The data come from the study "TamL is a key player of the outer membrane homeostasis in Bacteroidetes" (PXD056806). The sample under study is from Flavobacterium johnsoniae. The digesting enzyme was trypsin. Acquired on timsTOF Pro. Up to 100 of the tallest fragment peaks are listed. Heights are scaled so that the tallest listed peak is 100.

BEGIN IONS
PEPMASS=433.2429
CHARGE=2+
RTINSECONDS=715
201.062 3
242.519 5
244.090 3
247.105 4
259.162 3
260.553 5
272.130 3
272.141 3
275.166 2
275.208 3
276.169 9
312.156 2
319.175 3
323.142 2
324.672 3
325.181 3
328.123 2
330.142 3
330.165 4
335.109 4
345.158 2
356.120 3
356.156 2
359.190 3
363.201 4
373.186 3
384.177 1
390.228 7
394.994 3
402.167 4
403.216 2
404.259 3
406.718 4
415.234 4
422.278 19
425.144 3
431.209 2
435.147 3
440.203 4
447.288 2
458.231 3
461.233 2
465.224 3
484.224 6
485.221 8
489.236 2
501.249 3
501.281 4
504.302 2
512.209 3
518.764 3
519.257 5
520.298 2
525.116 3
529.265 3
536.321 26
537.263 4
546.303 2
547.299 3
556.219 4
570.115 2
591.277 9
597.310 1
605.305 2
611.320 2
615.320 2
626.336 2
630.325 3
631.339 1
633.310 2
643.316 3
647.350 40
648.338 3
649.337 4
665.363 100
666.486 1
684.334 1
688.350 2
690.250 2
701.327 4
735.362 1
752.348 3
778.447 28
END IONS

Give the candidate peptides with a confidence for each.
{"SLENFKK": "95%"}

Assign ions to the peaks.
- y2, 275.208
- int. FK, 276.169
- b3-H2O, 312.156
- y5-NH3^2, 324.672
- b3, 330.165
- y3, 422.278
- int. ENFK, 519.257
- y4, 536.321
- b5, 591.277
- y5-H2O, 647.350
- y5-NH3, 648.338
- y5, 665.363
- y6, 778.447

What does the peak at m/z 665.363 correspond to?
The ion observed at m/z 665.363 is y5. It represents the last 5 residues (ENFKK), charge 1+.